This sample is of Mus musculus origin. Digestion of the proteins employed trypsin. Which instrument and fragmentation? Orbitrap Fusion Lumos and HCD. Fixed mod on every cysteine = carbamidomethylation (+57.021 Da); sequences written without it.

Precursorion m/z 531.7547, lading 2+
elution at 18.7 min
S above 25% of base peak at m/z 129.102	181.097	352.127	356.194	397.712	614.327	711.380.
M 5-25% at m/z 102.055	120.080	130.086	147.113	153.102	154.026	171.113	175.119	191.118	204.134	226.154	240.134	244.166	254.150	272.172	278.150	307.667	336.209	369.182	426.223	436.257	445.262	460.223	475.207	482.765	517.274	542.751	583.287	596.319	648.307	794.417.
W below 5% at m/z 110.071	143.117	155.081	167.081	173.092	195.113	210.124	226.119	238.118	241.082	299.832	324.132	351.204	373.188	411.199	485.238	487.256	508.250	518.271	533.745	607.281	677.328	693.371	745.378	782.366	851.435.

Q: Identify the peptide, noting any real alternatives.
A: {"LGT[Phospho]PPGGGAAGK": "99%"}

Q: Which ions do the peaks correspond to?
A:
| m/z | ion |
|---|---|
| 397.712 | y10-H3PO4 2+ |
| 614.327 | y8 |
| 711.380 | y9 |
| 356.194 | y9 2+ |
| 129.102 | y1-H2O |
| 352.127 | b3 |
| 426.223 | y11-H3PO4 2+ |
| 254.150 | b3-H3PO4 |
| 153.102 | b2-H2O |
| 517.274 | y7 |
| 307.667 | y8 2+ |
| 482.765 | prec-H3PO4 2+ |
| 147.113 | y1 |
| 171.113 | b2 |
| 204.134 | y2 |
| 475.207 | y11 2+ |
| 130.086 | y1-NH3 |
| 794.417 | y10-H3PO4 |
| 411.199 | PGGGAA internal |
| 324.132 | a3 |
| 851.435 | y11-H3PO4 |
| 155.081 | PG internal |
| 351.204 | b4-H3PO4 |
| 195.113 | PP internal |
| 143.117 | a2 |